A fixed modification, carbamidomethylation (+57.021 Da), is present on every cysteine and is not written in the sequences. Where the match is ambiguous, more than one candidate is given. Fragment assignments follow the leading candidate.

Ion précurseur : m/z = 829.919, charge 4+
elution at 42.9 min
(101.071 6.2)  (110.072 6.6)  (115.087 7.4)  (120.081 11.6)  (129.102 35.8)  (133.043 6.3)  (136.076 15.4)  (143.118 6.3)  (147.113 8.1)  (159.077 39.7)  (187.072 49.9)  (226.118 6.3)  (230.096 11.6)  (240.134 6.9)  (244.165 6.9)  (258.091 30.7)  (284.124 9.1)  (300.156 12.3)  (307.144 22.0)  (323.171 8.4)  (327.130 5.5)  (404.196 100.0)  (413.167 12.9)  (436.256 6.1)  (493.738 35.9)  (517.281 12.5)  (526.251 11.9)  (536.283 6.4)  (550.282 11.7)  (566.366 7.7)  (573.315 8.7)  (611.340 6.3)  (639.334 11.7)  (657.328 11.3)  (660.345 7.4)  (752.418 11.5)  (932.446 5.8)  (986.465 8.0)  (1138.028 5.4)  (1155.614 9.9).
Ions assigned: 101.071 (imm. Q), 110.072 (imm. H), 129.102 (y1-H2O), 133.043 (imm. C(cam)), 136.076 (imm. Y), 147.113 (y1), 159.077 (a2), 187.072 (b2), 226.118 (internal PQ), 230.096 (internal PC-CO), 258.091 (internal PC), 284.124 (internal EPG), 300.156 (b3), 307.144 (y2), 323.171 (internal PPQ), 327.130 (internal PND), 404.196 (y3), 413.167 (internal EPGE), 436.256 (internal LPPQ), 517.281 (y4), 526.251 (internal PGEEL), 573.315 (internal PPQIH), 639.334 (internal PGEELL), 660.345 (internal PPQIHS), 1155.614 (y10)
Plausible peptides:
1. DALPPQIHSPNDLVDYEKEPGEELLIPCK, probability 90%
PTMs: only the fixed ones
Molecular formula: C147H230N36O49S
Calculated monoisotopic mass: 3315.6333 Da
Bond coverage: 7 of 28
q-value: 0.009
From protein: Interleukin-1 receptor accessory protein (IL1RAP, F7AWQ9)
Residues: 256-284
Protein's organism: Equus caballus
Order not fixed by the main ion series: D1-A2, P4-E19, P20-L25

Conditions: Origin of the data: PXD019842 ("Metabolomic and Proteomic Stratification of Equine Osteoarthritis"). This sample is of Equus caballus origin. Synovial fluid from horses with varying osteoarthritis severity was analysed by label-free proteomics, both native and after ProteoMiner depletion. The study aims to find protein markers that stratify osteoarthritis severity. enzyme=trypsin. The instrument was Q Exactive.